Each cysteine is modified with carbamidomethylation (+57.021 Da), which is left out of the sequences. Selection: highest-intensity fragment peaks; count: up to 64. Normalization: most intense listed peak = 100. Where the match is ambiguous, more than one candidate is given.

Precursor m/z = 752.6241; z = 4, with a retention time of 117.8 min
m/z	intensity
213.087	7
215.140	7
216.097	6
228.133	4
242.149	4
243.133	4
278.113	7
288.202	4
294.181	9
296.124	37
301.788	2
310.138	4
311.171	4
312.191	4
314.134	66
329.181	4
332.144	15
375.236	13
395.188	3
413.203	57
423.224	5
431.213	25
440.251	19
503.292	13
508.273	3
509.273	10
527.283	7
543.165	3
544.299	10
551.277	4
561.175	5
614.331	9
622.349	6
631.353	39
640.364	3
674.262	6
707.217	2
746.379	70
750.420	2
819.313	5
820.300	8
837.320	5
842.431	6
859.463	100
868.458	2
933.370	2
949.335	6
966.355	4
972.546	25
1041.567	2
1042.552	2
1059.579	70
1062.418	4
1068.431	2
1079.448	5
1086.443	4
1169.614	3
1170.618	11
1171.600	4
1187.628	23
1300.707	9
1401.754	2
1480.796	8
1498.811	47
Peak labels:
y2+ +LR: 288.20
y3+ +S: 375.24
y4+ +Q: 503.29
y5+ +Q: 631.35
y6+ +D: 746.38
y7+ +L: 859.46
y8+ +I: 972.55
y9+ +S: 1059.58
y10+ +Q: 1187.63
y11+ +L: 1300.71
y12+ +T: 1401.75
y13+ +P: 1498.81
b3+ +[+42.0106]-STT: 332.14
b4+ +V: 431.21
b5+ +I: 544.30
y5-NH3+: 614.33
y7-NH3+: 842.43
y9-H2O+: 1041.57
y9-NH3+: 1042.55
y10-H2O+: 1169.61
y10-NH3+: 1170.62
y13-H2O+: 1480.80
b2-H2O+: 213.09
b3-H2O+: 314.13
b4-H2O+: 413.20
b10-H2O+: 1086.44
internal TL: 215.14
internal NT: 216.10
internal IN: 228.13
internal LQ: 242.15
internal LE: 243.13
internal PTL-H2O: 294.18
internal INT-H2O: 311.17
internal PTL: 312.19
internal INT: 329.18
internal PTLQ: 440.25
internal PTLQS: 527.28
internal PTLQSI: 640.36
Possible peptides:
* [+42.0106]-STTVINTDDDYLEPTLQSILDQQSLR [99%]
Elemental formula: C128H207N33O50; Calculated monoisotopic mass: 3006.4670 Da; Source protein: ArsA/GET3 Anion-transporting ATPase-like domain-containing protein (SMACR_06616, A0A8S8ZQ68); Protein positions: 2-27; Species: Sordaria macrospora; Precursor neutral mass: 3006.467 Da; Stretches of unproven order: S1-T3, N6-E13, L25-R26

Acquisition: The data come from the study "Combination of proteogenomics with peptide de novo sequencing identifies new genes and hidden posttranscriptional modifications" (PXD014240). In terms of species, the sample is from Sordaria macrospora. The sample: strain: R19027 (wild type); genotype: wild type; genome: PRJNA391581; material: mycelium; time: 7 days; medium: BMM liquid medium; method: trypsin digestion, pH 8. The protease used was trypsin.